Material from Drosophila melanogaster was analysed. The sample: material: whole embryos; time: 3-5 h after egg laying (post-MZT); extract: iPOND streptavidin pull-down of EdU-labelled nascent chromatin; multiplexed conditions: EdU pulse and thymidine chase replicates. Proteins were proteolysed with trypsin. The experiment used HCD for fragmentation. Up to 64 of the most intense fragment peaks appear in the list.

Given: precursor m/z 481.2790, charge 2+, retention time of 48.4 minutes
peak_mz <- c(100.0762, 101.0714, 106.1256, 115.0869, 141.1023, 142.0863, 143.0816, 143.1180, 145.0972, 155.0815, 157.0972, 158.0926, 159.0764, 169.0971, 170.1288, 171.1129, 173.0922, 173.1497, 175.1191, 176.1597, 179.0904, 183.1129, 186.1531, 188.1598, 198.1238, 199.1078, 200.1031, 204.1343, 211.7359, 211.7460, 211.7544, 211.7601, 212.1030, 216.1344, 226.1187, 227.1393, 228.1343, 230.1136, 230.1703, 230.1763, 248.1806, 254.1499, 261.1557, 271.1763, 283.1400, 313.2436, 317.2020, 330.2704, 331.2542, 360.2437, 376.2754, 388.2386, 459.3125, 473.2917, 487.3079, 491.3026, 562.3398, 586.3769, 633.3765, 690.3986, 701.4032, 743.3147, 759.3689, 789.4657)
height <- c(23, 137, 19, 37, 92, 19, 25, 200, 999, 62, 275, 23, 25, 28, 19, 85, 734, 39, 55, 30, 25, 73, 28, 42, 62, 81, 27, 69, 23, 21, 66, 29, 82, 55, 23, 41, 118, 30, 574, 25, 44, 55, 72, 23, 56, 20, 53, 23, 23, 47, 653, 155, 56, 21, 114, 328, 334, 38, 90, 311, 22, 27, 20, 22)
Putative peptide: TAVGAADK(tmt) [99%]
PTMs: a TMT 6/10/11-plex tag on K8
Theoretical neutral mass: 960.5443 Da
Precursor mass error: -0.9 ppm
Intensity explained: 70%
Backbone bonds with an ion: 6 of 7
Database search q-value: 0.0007
Fragment annotation: 115.0869 is int. AA-CO, 143.0816 is int. AA, 143.1180 is int. AV-CO, 145.0972 is a2, 155.0815 is b2-H2O, 157.0972 is int. VG, 171.1129 is int. AV, 173.0922 is b2, 200.1031 is int. GAA, 228.1343 is int. AVG, 230.1703 is tag ion, 254.1499 is b3-H2O, 376.2754 is y1, 473.2917 is y2-H2O, 491.3026 is y2, 562.3398 is y3, 633.3765 is y4, 690.3986 is y5, 789.4657 is y6